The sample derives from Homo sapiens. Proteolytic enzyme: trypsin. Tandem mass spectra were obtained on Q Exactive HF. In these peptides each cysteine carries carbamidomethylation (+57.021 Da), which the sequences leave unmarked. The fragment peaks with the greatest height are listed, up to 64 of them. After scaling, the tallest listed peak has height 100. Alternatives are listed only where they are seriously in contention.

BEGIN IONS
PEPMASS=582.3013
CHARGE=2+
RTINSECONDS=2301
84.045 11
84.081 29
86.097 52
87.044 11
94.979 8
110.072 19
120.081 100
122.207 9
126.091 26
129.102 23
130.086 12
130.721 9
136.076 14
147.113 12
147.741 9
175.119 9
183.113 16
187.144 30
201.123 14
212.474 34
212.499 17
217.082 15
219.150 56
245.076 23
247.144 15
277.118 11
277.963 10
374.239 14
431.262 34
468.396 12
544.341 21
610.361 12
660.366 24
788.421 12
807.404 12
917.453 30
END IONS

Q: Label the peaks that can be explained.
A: F immonium 120.081, a2 219.150, L/I immonium 86.097, y4 431.262, y8 917.453, K-NH3 immonium 84.081, K(ac)-NH3 immonium 126.091, y1-H2O 129.102, internal ED 245.076, y5 544.341, internal ED-CO 217.082, b2 247.144, y3 374.239, y1 147.113, y7 788.421, y1-NH3 130.086, internal FE 277.118, E-H2O immonium 84.045

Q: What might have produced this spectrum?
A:
#1 VFEEDIGGK(ac)K [0.99]

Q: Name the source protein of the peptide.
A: Glycerol-3-phosphate dehydrogenase [NAD(+)], cytoplasmic (GPD1, P21695), residues 40 to 49.

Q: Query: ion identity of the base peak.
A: Peak at m/z 120.081, assigned F immonium: the immonium ion of phenylalanine.